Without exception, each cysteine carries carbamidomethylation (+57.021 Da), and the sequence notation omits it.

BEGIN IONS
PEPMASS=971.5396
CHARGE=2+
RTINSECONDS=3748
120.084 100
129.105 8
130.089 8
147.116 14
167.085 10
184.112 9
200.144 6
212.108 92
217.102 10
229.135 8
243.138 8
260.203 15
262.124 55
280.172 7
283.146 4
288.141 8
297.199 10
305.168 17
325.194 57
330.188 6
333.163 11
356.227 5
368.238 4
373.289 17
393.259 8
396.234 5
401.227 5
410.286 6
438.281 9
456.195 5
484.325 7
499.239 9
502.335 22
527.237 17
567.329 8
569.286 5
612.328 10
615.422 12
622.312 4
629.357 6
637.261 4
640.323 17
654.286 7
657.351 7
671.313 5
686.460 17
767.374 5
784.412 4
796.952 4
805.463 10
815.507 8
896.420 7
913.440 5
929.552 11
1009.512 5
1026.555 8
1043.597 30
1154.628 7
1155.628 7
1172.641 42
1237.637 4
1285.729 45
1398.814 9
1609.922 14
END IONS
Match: GGFAPNILENKEGLELLK
How sure: high
Runners-up: none found
Observed mass: 1941.065 Da
Stretches of unproven order: G1-A4, P5-N6, K11-K18
Fragment annotation: 120.084 is immonium F; 796.952 is y14-NH3++; 805.463 is y14++; 929.552 is y8; 1043.597 is y9; 1154.628 is y10-H2O; 1155.628 is y10-NH3; 1172.641 is y10; 1285.729 is y11; 1398.814 is y12; 1609.922 is y14

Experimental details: Derived from Homo sapiens. Which fragmentation method? HCD.